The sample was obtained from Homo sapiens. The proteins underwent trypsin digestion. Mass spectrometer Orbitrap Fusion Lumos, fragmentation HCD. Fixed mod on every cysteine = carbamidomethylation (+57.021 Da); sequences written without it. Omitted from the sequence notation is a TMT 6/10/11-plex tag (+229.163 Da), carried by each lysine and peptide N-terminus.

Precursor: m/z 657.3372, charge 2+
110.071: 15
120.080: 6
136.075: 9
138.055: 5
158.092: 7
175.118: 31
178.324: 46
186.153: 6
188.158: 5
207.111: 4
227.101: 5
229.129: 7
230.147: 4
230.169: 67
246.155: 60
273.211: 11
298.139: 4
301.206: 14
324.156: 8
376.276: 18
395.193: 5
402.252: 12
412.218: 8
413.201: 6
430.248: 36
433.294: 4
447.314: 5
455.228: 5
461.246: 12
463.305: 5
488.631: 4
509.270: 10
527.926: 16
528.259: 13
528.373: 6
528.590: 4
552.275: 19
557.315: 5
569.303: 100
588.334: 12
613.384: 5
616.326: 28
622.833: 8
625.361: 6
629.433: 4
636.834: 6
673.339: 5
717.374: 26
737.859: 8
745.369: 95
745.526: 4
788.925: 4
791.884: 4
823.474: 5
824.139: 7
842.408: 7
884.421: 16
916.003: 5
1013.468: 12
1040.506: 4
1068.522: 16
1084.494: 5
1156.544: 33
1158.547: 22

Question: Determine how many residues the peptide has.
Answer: Peptide length = 9 residues.

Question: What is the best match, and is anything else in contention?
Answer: AEWEPPEAR, probability 0.99

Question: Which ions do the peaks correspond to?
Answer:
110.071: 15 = ?
120.080: 6 = ?
136.075: 9 = ?
138.055: 5 = ?
158.092: 7 = y1-NH3
175.118: 31 = y1
178.324: 46 = ?
186.153: 6 = ?
188.158: 5 = ?
207.111: 4 = ?
227.101: 5 = int EP
229.129: 7 = y2-NH3
230.147: 4 = ?
230.169: 67 = intact tag
246.155: 60 = y2
273.211: 11 = a1
298.139: 4 = int PEA
301.206: 14 = b1
324.156: 8 = int EPP
376.276: 18 = ?
395.193: 5 = int PPEA
402.252: 12 = a2
412.218: 8 = ?
413.201: 6 = ?
430.248: 36 = b2
433.294: 4 = ?
447.314: 5 = ?
455.228: 5 = y4-NH3
461.246: 12 = ?
463.305: 5 = ?
488.631: 4 = ?
509.270: 10 = ?
527.926: 16 = ?
528.259: 13 = ?
528.373: 6 = ?
528.590: 4 = ?
552.275: 19 = y5-NH3
557.315: 5 = ?
569.303: 100 = y5
588.334: 12 = a3
613.384: 5 = ?
616.326: 28 = b3
622.833: 8 = ?
625.361: 6 = ?
629.433: 4 = ?
636.834: 6 = ?
673.339: 5 = ?
717.374: 26 = a4
737.859: 8 = ?
745.369: 95 = b4
745.526: 4 = ?
788.925: 4 = ?
791.884: 4 = ?
823.474: 5 = ?
824.139: 7 = ?
842.408: 7 = ?
884.421: 16 = y7
916.003: 5 = ?
1013.468: 12 = y8
1040.506: 4 = ?
1068.522: 16 = b7
1084.494: 5 = ?
1156.544: 33 = ?
1158.547: 22 = ?

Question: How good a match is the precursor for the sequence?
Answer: Theoretical m/z = 657.3380, thus error = -1.2 ppm.

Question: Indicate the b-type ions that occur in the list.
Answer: b1, b2, b3, b4 and b7.